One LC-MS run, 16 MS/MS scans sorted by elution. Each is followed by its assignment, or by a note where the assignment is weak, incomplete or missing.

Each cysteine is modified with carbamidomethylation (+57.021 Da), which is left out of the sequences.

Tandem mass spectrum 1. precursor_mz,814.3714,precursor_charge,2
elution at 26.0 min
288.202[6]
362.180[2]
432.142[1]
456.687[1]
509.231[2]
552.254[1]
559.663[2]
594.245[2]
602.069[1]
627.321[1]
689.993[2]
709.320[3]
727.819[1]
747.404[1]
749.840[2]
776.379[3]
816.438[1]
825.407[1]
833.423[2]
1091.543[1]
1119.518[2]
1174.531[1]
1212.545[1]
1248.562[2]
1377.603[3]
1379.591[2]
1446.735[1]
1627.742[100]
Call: HIEEDEVQSSADLR
Match probability: 90%
Protein match: Syntaxin-3 (STX3, A0AAA9TUV7)
Position in protein: 101-114
Taxon: Bos taurus
Labelled peaks:
288.202[6] = y2
362.180[2] = b3-H2O
432.142[1] = none
456.687[1] = none
509.231[2] = b4
552.254[1] = none
559.663[2] = none
594.245[2] = none
602.069[1] = none
627.321[1] = none
689.993[2] = none
709.320[3] = none
727.819[1] = none
747.404[1] = none
749.840[2] = none
776.379[3] = y7
816.438[1] = none
825.407[1] = none
833.423[2] = none
1091.543[1] = none
1119.518[2] = y10
1174.531[1] = none
1212.545[1] = none
1248.562[2] = y11
1377.603[3] = y12
1379.591[2] = none
1446.735[1] = none
1627.742[100] = prec

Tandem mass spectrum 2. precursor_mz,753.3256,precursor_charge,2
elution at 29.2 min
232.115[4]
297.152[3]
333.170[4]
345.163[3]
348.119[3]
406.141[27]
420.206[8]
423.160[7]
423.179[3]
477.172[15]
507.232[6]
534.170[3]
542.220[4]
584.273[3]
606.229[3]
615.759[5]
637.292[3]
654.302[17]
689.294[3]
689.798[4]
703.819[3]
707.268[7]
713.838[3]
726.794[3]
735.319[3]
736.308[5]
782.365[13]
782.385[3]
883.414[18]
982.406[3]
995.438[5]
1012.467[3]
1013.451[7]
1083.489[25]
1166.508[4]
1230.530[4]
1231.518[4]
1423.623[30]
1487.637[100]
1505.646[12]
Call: QFM(ox)AETQFSSGEK
Match probability: 99%
Protein match: Caprin-1 (CAPRIN1, Q1LZB6)
Position in protein: 296-308
Taxon: Bos taurus
Labelled peaks:
232.115[4] = none
297.152[3] = none
333.170[4] = y3
345.163[3] = none
348.119[3] = internal-M(ox)AE
406.141[27] = b3-NH3
420.206[8] = y4
423.160[7] = b3
423.179[3] = none
477.172[15] = b4-NH3
507.232[6] = y5
534.170[3] = none
542.220[4] = none
584.273[3] = none
606.229[3] = b5-NH3
615.759[5] = y11^2
637.292[3] = y6-NH3
654.302[17] = y6
689.294[3] = y12^2
689.798[4] = y12^2+i
703.819[3] = none
707.268[7] = b6-NH3
713.838[3] = none
726.794[3] = none
735.319[3] = none
736.308[5] = none
782.365[13] = y7
782.385[3] = none
883.414[18] = y8
982.406[3] = b8-NH3
995.438[5] = y9-NH3
1012.467[3] = y9
1013.451[7] = none
1083.489[25] = y10
1166.508[4] = b11-CH4SO
1230.530[4] = b11
1231.518[4] = none
1423.623[30] = none
1487.637[100] = none
1505.646[12] = prec

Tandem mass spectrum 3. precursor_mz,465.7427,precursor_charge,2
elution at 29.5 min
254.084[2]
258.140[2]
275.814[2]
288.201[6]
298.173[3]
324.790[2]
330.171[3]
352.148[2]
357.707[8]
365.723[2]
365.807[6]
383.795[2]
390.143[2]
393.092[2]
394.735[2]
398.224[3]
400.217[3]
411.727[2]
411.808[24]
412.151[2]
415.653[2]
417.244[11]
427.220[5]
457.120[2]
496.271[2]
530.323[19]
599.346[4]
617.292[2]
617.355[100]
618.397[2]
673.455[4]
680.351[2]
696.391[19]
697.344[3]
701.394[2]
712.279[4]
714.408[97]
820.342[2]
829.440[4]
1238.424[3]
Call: TDPSLELR
Match probability: 99%
Protein match: Zona pellucida sperm-binding protein 4 (ZP4, Q9BH11)
Position in protein: 356-363
Taxon: Bos taurus
Labelled peaks:
254.084[2] = none
258.140[2] = none
275.814[2] = none
288.201[6] = y2
298.173[3] = internal-PSL
324.790[2] = none
330.171[3] = none
352.148[2] = none
357.707[8] = y6^2
365.723[2] = none
365.807[6] = none
383.795[2] = none
390.143[2] = none
393.092[2] = none
394.735[2] = none
398.224[3] = none
400.217[3] = y3-NH3
411.727[2] = none
411.808[24] = none
412.151[2] = none
415.653[2] = none
417.244[11] = y3
427.220[5] = none
457.120[2] = none
496.271[2] = none
530.323[19] = y4
599.346[4] = y5-H2O
617.292[2] = none
617.355[100] = y5
618.397[2] = none
673.455[4] = none
680.351[2] = none
696.391[19] = y6-H2O
697.344[3] = none
701.394[2] = none
712.279[4] = none
714.408[97] = y6
820.342[2] = none
829.440[4] = y7
1238.424[3] = none

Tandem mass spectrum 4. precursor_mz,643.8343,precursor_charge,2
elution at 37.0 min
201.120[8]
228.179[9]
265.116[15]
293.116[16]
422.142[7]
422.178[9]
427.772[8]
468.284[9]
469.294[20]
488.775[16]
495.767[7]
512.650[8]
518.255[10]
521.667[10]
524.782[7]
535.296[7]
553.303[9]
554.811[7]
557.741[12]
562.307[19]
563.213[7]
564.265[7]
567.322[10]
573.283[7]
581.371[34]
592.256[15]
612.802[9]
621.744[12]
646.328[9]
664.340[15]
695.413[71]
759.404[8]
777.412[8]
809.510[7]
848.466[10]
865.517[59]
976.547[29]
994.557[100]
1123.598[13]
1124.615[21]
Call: YEEGINIHLAK
Match probability: 99%
Protein match: Cleavage stimulation factor subunit 3 (CSTF3, A5PJR5)
Position in protein: 193-203
Taxon: Bos taurus
Labelled peaks:
201.120[8] = y2-NH3
228.179[9] = none
265.116[15] = a2
293.116[16] = none
422.142[7] = none
422.178[9] = none
427.772[8] = none
468.284[9] = y4
469.294[20] = none
488.775[16] = y9-H2O^2
495.767[7] = none
512.650[8] = none
518.255[10] = none
521.667[10] = none
524.782[7] = none
535.296[7] = none
553.303[9] = y10-H2O^2
554.811[7] = none
557.741[12] = none
562.307[19] = y10^2
563.213[7] = none
564.265[7] = a5
567.322[10] = none
573.283[7] = none
581.371[34] = y5
592.256[15] = b5
612.802[9] = none
621.744[12] = none
646.328[9] = none
664.340[15] = none
695.413[71] = y6
759.404[8] = none
777.412[8] = none
809.510[7] = none
848.466[10] = none
865.517[59] = y8
976.547[29] = y9-H2O
994.557[100] = y9
1123.598[13] = y10
1124.615[21] = none

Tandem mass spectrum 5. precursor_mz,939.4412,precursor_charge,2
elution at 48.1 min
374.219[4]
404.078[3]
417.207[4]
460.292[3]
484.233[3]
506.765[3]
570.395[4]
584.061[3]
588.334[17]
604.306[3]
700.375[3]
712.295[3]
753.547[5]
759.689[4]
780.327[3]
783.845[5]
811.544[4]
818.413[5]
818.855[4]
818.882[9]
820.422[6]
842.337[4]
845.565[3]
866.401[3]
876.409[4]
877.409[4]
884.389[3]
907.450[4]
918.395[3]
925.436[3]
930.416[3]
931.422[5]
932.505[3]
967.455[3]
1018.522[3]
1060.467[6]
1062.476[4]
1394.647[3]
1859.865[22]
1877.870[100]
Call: AGINQNM(ox)DSITEELQAK
Match probability: 90%
Protein match: Microtubule actin crosslinking factor 1 (MACF1, A0AAA9T0L5)
Position in protein: 4987-5003
Taxon: Bos taurus
Labelled peaks:
374.219[4] = none
404.078[3] = none
417.207[4] = none
460.292[3] = none
484.233[3] = none
506.765[3] = none
570.395[4] = none
584.061[3] = none
588.334[17] = y5
604.306[3] = none
700.375[3] = none
712.295[3] = none
753.547[5] = none
759.689[4] = none
780.327[3] = none
783.845[5] = none
811.544[4] = none
818.413[5] = y7
818.855[4] = none
818.882[9] = y14^2
820.422[6] = none
842.337[4] = b8-H2O
845.565[3] = none
866.401[3] = y15-H2O^2
876.409[4] = none
877.409[4] = none
884.389[3] = none
907.450[4] = prec-CH4SO^2
918.395[3] = none
925.436[3] = none
930.416[3] = none
931.422[5] = none
932.505[3] = none
967.455[3] = none
1018.522[3] = y9
1060.467[6] = b10
1062.476[4] = none
1394.647[3] = y12
1859.865[22] = none
1877.870[100] = none

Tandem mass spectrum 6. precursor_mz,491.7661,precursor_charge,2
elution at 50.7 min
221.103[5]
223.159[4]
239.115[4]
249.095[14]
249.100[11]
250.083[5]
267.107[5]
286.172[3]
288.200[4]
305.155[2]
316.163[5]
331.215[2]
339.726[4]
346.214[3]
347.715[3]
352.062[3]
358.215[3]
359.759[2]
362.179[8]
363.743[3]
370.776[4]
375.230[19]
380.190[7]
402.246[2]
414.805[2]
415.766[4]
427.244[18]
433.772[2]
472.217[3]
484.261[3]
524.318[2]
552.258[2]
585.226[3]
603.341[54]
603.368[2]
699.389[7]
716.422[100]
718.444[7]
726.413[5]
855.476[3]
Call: EHLQEKAK
Match probability: 90%
Protein match: Coiled-coil domain containing 34 (CCDC34, A0AAA9TZP3)
Position in protein: 218-225
Taxon: Bos taurus
Labelled peaks:
221.103[5] = none
223.159[4] = none
239.115[4] = a2
249.095[14] = b2-H2O
249.100[11] = none
250.083[5] = none
267.107[5] = b2
286.172[3] = none
288.200[4] = none
305.155[2] = none
316.163[5] = none
331.215[2] = none
339.726[4] = none
346.214[3] = none
347.715[3] = none
352.062[3] = none
358.215[3] = none
359.759[2] = none
362.179[8] = b3-H2O
363.743[3] = none
370.776[4] = none
375.230[19] = none
380.190[7] = b3
402.246[2] = none
414.805[2] = none
415.766[4] = none
427.244[18] = y7^2
433.772[2] = none
472.217[3] = none
484.261[3] = none
524.318[2] = none
552.258[2] = none
585.226[3] = none
603.341[54] = y5
603.368[2] = none
699.389[7] = none
716.422[100] = y6
718.444[7] = none
726.413[5] = none
855.476[3] = none

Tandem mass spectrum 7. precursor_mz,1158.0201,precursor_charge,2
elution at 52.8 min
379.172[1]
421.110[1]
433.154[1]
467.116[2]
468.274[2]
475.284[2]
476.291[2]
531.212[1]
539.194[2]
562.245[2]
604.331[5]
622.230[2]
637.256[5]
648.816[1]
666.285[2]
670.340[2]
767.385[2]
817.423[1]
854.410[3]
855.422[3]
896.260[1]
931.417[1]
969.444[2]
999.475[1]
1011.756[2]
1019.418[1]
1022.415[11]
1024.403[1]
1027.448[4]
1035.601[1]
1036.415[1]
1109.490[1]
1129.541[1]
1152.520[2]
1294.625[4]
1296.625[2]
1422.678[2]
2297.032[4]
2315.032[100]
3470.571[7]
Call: VYDCVGAQEPQDVSYENTLK
Match probability: 90%
Protein match: Thimet oligopeptidase (THOP1, Q1JPJ8)
Position in protein: 47-66
Taxon: Bos taurus
Labelled peaks:
379.172[1] = none
421.110[1] = none
433.154[1] = none
467.116[2] = none
468.274[2] = none
475.284[2] = y4
476.291[2] = none
531.212[1] = none
539.194[2] = none
562.245[2] = none
604.331[5] = y5
622.230[2] = none
637.256[5] = b5
648.816[1] = none
666.285[2] = none
670.340[2] = none
767.385[2] = y6
817.423[1] = none
854.410[3] = y7
855.422[3] = none
896.260[1] = none
931.417[1] = none
969.444[2] = y17^2
999.475[1] = none
1011.756[2] = none
1019.418[1] = none
1022.415[11] = b9
1024.403[1] = none
1027.448[4] = none
1035.601[1] = none
1036.415[1] = none
1109.490[1] = none
1129.541[1] = none
1152.520[2] = none
1294.625[4] = none
1296.625[2] = none
1422.678[2] = y12
2297.032[4] = none
2315.032[100] = prec
3470.571[7] = none

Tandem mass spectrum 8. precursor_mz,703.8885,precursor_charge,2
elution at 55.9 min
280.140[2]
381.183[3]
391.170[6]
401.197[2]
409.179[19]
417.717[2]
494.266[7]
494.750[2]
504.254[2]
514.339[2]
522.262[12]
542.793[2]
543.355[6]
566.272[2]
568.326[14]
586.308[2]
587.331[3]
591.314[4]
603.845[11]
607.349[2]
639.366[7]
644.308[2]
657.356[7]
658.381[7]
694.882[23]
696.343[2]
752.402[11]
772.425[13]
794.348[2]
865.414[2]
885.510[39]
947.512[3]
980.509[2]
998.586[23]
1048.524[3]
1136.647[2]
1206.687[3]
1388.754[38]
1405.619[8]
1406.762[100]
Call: EAAHLLNDALAIR
Match probability: 99%
Protein match: Kinesin light chain (KLC2, A0AAA9S260)
Position in protein: 258-270
Taxon: Bos taurus
Labelled peaks:
280.140[2] = internal-AAH
381.183[3] = a4
391.170[6] = b4-H2O
401.197[2] = none
409.179[19] = b4
417.717[2] = none
494.266[7] = a5
494.750[2] = none
504.254[2] = b5-H2O
514.339[2] = none
522.262[12] = b5
542.793[2] = none
543.355[6] = y5
566.272[2] = none
568.326[14] = y10^2
586.308[2] = none
587.331[3] = none
591.314[4] = none
603.845[11] = y11^2
607.349[2] = none
639.366[7] = y12^2
644.308[2] = none
657.356[7] = none
658.381[7] = y6
694.882[23] = prec-H2O^2
696.343[2] = none
752.402[11] = none
772.425[13] = y7
794.348[2] = none
865.414[2] = none
885.510[39] = y8
947.512[3] = none
980.509[2] = none
998.586[23] = y9
1048.524[3] = b10
1136.647[2] = none
1206.687[3] = y11
1388.754[38] = none
1405.619[8] = none
1406.762[100] = prec

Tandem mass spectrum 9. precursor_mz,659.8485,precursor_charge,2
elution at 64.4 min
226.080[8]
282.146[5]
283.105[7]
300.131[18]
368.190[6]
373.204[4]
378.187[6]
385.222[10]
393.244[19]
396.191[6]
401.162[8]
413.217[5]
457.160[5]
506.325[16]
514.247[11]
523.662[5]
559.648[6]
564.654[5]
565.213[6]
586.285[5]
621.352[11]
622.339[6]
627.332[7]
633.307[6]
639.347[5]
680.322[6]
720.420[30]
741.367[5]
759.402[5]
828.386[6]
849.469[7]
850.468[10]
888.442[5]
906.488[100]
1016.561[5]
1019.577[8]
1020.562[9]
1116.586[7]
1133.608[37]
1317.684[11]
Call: GQNLGEVDIFVK
Match probability: 99%
Protein match: InaD-like protein (PATJ, A0A3Q1MW68)
Position in protein: 154-165
Taxon: Bos taurus
Labelled peaks:
226.080[8] = none
282.146[5] = none
283.105[7] = b3-NH3
300.131[18] = b3
368.190[6] = none
373.204[4] = none
378.187[6] = none
385.222[10] = none
393.244[19] = y3
396.191[6] = b4-NH3
401.162[8] = internal-GEVD
413.217[5] = b4
457.160[5] = none
506.325[16] = y4
514.247[11] = none
523.662[5] = none
559.648[6] = none
564.654[5] = none
565.213[6] = none
586.285[5] = none
621.352[11] = y5
622.339[6] = y11-H2O^2
627.332[7] = none
633.307[6] = none
639.347[5] = none
680.322[6] = b7-H2O
720.420[30] = y6
741.367[5] = none
759.402[5] = none
828.386[6] = none
849.469[7] = y7
850.468[10] = none
888.442[5] = none
906.488[100] = y8
1016.561[5] = none
1019.577[8] = y9
1020.562[9] = none
1116.586[7] = y10-NH3
1133.608[37] = y10
1317.684[11] = none

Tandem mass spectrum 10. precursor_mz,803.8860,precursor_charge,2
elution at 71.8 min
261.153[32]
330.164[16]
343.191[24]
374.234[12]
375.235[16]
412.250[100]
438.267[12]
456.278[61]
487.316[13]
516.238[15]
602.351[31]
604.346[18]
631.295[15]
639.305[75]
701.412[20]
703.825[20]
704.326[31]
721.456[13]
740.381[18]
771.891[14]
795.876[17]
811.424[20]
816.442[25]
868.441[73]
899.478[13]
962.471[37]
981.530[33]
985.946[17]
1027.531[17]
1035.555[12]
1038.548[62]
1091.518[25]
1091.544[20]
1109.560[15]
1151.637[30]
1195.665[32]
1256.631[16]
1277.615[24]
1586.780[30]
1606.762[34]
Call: SLEWQM(ox)DVDLLNK
Match probability: 99%
Protein match: 26S proteasome non-ATPase regulatory subunit 6 (PSMD6, Q3T0B2)
Position in protein: 60-72
Taxon: Bos taurus
Labelled peaks:
261.153[32] = y2
330.164[16] = b3
343.191[24] = none
374.234[12] = y3
375.235[16] = none
412.250[100] = none
438.267[12] = none
456.278[61] = none
487.316[13] = y4
516.238[15] = b4
602.351[31] = y5
604.346[18] = none
631.295[15] = none
639.305[75] = y10^2
701.412[20] = y6
703.825[20] = y11^2
704.326[31] = y11^2+i
721.456[13] = none
740.381[18] = none
771.891[14] = none
795.876[17] = none
811.424[20] = none
816.442[25] = y7
868.441[73] = none
899.478[13] = y8-CH4SO
962.471[37] = none
981.530[33] = none
985.946[17] = none
1027.531[17] = y9-CH4SO
1035.555[12] = none
1038.548[62] = none
1091.518[25] = none
1091.544[20] = y9
1109.560[15] = none
1151.637[30] = none
1195.665[32] = none
1256.631[16] = none
1277.615[24] = y10
1586.780[30] = none
1606.762[34] = prec

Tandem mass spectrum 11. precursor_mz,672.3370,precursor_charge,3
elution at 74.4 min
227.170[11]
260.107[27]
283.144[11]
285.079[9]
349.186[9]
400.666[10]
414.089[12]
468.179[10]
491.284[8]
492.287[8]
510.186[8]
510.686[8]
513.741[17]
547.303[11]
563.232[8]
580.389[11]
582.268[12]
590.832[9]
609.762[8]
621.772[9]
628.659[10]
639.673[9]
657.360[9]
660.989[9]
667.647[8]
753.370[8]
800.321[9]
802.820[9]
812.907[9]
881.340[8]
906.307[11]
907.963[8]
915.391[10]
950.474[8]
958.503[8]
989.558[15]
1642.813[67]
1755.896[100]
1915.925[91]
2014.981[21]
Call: VCINSEHSVDTLLETLGK
Match probability: 90%
Protein match: Copper transport protein ATOX1 (ATOX1, Q3T0E0)
Position in protein: 40-57
Taxon: Bos taurus
Labelled peaks:
227.170[11] = none
260.107[27] = b2
283.144[11] = none
285.079[9] = none
349.186[9] = none
400.666[10] = none
414.089[12] = none
468.179[10] = internal-NSEH
491.284[8] = none
492.287[8] = none
510.186[8] = none
510.686[8] = none
513.741[17] = b9^2
547.303[11] = y5
563.232[8] = none
580.389[11] = none
582.268[12] = none
590.832[9] = none
609.762[8] = none
621.772[9] = b11^2
628.659[10] = none
639.673[9] = none
657.360[9] = none
660.989[9] = none
667.647[8] = none
753.370[8] = none
800.321[9] = none
802.820[9] = none
812.907[9] = y15-H2O^2
881.340[8] = none
906.307[11] = none
907.963[8] = none
915.391[10] = none
950.474[8] = none
958.503[8] = none
989.558[15] = y9
1642.813[67] = y15
1755.896[100] = y16
1915.925[91] = y17
2014.981[21] = none

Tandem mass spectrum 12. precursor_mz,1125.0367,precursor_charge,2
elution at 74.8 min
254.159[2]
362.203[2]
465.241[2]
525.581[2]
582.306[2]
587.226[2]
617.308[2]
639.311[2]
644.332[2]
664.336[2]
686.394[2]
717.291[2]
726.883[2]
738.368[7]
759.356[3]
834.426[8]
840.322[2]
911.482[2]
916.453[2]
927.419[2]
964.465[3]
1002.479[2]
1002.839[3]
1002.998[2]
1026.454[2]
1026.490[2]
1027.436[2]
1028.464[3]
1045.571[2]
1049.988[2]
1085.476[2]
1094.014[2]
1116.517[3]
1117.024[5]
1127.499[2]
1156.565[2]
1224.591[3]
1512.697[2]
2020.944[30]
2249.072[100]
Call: VEPANNLATDFNEPLDFSQK
Match probability: 90%
Protein match: Ras-responsive element-binding protein 1 (RREB1, E1BN44)
Position in protein: 873-892
Taxon: Bos taurus
Labelled peaks:
254.159[2] = none
362.203[2] = y3
465.241[2] = none
525.581[2] = none
582.306[2] = none
587.226[2] = none
617.308[2] = none
639.311[2] = none
644.332[2] = none
664.336[2] = none
686.394[2] = none
717.291[2] = none
726.883[2] = none
738.368[7] = b7
759.356[3] = none
834.426[8] = y7
840.322[2] = none
911.482[2] = none
916.453[2] = none
927.419[2] = none
964.465[3] = none
1002.479[2] = y18-NH3^2
1002.839[3] = none
1002.998[2] = none
1026.454[2] = none
1026.490[2] = none
1027.436[2] = none
1028.464[3] = none
1045.571[2] = none
1049.988[2] = none
1085.476[2] = none
1094.014[2] = none
1116.517[3] = prec-NH3^2
1117.024[5] = prec-NH3^2+i
1127.499[2] = none
1156.565[2] = none
1224.591[3] = y10
1512.697[2] = b14
2020.944[30] = y18
2249.072[100] = prec

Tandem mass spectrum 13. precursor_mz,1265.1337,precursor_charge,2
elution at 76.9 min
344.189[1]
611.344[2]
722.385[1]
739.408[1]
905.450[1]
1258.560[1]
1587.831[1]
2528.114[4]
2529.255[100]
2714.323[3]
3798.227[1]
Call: GQLAQLQAELSEVQETSQQVQSK
Match probability: 60%
Labelled peaks:
344.189[1] = y3-H2O
611.344[2] = b6
722.385[1] = b7-NH3
739.408[1] = b7
905.450[1] = none
1258.560[1] = none
1587.831[1] = none
2528.114[4] = none
2529.255[100] = none
2714.323[3] = none
3798.227[1] = none

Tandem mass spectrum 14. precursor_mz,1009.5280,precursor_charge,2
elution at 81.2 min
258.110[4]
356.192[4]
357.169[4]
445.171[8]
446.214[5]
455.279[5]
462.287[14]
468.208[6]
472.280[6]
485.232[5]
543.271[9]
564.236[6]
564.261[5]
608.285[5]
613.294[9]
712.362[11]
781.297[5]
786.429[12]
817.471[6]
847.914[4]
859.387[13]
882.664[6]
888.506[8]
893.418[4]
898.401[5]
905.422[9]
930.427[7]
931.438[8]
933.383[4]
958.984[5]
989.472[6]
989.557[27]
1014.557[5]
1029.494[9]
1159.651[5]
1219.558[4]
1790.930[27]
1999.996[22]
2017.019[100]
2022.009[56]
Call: NLQEQVM(ox)AVTAQVQTLTK
Match probability: 99%
Protein match: Neuroguidin (NGDN, Q2KII6)
Position in protein: 20-37
Taxon: Bos taurus
Labelled peaks:
258.110[4] = none
356.192[4] = b3
357.169[4] = none
445.171[8] = none
446.214[5] = none
455.279[5] = none
462.287[14] = y4
468.208[6] = b4-NH3
472.280[6] = none
485.232[5] = b4
543.271[9] = none
564.236[6] = none
564.261[5] = none
608.285[5] = none
613.294[9] = b5
712.362[11] = b6
781.297[5] = none
786.429[12] = none
817.471[6] = y7
847.914[4] = none
859.387[13] = b7
882.664[6] = none
888.506[8] = y8
893.418[4] = none
898.401[5] = none
905.422[9] = none
930.427[7] = b8
931.438[8] = none
933.383[4] = none
958.984[5] = none
989.472[6] = none
989.557[27] = y9
1014.557[5] = none
1029.494[9] = b9
1159.651[5] = y11
1219.558[4] = none
1790.930[27] = y16
1999.996[22] = none
2017.019[100] = none
2022.009[56] = none

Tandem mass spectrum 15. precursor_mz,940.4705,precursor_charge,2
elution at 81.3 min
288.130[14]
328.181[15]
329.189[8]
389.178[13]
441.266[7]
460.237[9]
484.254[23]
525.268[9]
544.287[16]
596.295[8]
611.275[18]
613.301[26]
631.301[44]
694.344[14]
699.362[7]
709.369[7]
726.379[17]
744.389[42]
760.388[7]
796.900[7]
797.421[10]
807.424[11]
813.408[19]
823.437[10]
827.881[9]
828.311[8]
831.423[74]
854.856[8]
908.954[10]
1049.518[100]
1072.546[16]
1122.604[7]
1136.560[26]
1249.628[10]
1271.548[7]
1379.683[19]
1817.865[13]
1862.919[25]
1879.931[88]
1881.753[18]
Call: TWTLELSPELVSM(ox)TTR
Match probability: 90%
Protein match: Nucleoporin 205 (NUP205, A0A3Q1N4S4)
Position in protein: 181-196
Taxon: Bos taurus
Labelled peaks:
288.130[14] = b2
328.181[15] = none
329.189[8] = none
389.178[13] = b3
441.266[7] = none
460.237[9] = none
484.254[23] = b4-H2O
525.268[9] = y9^2
544.287[16] = none
596.295[8] = none
611.275[18] = y5
613.301[26] = b5-H2O
631.301[44] = b5
694.344[14] = none
699.362[7] = none
709.369[7] = none
726.379[17] = b6-H2O
744.389[42] = b6
760.388[7] = none
796.900[7] = y14^2
797.421[10] = none
807.424[11] = none
813.408[19] = b7-H2O
823.437[10] = y7
827.881[9] = none
828.311[8] = none
831.423[74] = b7
854.856[8] = none
908.954[10] = none
1049.518[100] = y9
1072.546[16] = y10-CH4SO
1122.604[7] = none
1136.560[26] = y10
1249.628[10] = y11
1271.548[7] = none
1379.683[19] = none
1817.865[13] = none
1862.919[25] = none
1879.931[88] = prec
1881.753[18] = none

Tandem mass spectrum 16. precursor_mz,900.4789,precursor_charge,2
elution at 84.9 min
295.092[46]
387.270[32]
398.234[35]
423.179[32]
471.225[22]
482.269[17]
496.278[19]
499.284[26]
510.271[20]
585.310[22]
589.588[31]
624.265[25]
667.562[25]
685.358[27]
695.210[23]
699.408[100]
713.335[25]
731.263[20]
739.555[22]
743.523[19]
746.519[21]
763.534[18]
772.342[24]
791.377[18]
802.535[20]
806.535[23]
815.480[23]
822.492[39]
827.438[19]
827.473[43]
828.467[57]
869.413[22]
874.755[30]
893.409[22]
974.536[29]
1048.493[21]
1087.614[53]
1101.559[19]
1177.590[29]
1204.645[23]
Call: ELGLNADLFQPTNLVR
Match probability: 90%
Protein match: E3 ubiquitin-protein ligase HECTD3 (HECTD3, F1MJS5)
Position in protein: 377-392
Taxon: Bos taurus
Labelled peaks:
295.092[46] = none
387.270[32] = y3
398.234[35] = none
423.179[32] = none
471.225[22] = none
482.269[17] = none
496.278[19] = none
499.284[26] = none
510.271[20] = none
585.310[22] = none
589.588[31] = none
624.265[25] = none
667.562[25] = none
685.358[27] = y12-H2O^2
695.210[23] = none
699.408[100] = y6
713.335[25] = b7
731.263[20] = none
739.555[22] = none
743.523[19] = none
746.519[21] = none
763.534[18] = none
772.342[24] = none
791.377[18] = none
802.535[20] = none
806.535[23] = none
815.480[23] = none
822.492[39] = none
827.438[19] = y15-NH3^2
827.473[43] = y7
828.467[57] = none
869.413[22] = none
874.755[30] = none
893.409[22] = none
974.536[29] = y8
1048.493[21] = none
1087.614[53] = y9
1101.559[19] = b10
1177.590[29] = none
1204.645[23] = none

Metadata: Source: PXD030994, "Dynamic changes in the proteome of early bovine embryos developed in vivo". Organism of origin: Bos taurus. Experimental condition: strain: Holstein (donor dams); material: pooled embryos; setting: developed in vivo; time: blastocyst. Proteins were digested with trypsin. The mass spectrometer was timsTOF Pro.